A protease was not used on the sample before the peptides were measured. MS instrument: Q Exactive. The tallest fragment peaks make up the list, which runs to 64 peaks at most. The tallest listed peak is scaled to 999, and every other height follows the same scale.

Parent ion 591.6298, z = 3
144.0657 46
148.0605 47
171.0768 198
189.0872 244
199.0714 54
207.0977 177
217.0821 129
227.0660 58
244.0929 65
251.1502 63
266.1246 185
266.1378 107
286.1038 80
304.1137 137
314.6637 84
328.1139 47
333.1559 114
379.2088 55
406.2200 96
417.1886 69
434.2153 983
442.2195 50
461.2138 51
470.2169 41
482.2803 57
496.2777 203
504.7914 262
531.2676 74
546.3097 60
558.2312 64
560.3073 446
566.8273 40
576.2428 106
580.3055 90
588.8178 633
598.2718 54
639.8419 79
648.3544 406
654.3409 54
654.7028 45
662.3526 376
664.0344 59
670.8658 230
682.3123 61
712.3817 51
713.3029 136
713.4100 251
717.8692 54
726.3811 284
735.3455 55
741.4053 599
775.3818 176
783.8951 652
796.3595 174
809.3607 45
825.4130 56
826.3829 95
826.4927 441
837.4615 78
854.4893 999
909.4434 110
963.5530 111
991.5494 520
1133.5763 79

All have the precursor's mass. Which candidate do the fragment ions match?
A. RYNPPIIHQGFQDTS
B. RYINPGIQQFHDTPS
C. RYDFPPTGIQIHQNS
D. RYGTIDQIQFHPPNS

Best fit: A

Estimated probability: 99%
Peak labels: 207.0977 y2, 434.2153 b3, 531.2676 b4, 266.1378 b4^2, 314.6637 b5^2, 741.4053 b6, 854.4893 b7, 991.5494 b8, 496.2777 b8^2, 560.3073 b9^2, 588.8178 b10^2, 662.3526 b11^2, 726.3811 b12^2, 783.8951 b13^2, 189.0872 y2-H2O, 304.1137 y3-H2O, 417.1886 b3-NH3, 837.4615 b7-NH3, 580.3055 b10-NH3^2, 717.8692 b12-NH3^2, 775.3818 b13-NH3^2, 825.4130 b14-H2O^2, 406.2200 a3, 713.4100 a6, 826.4927 a7, 963.5530 a8, 199.0714 internal DT-H2O, 217.0821 internal DT, 244.0929 internal QD, 251.1502 internal IH, 266.1246 internal HQ, 333.1559 internal QGF, 379.2088 internal IHQ, 461.2138 internal QGFQ, 470.2169 internal HQGF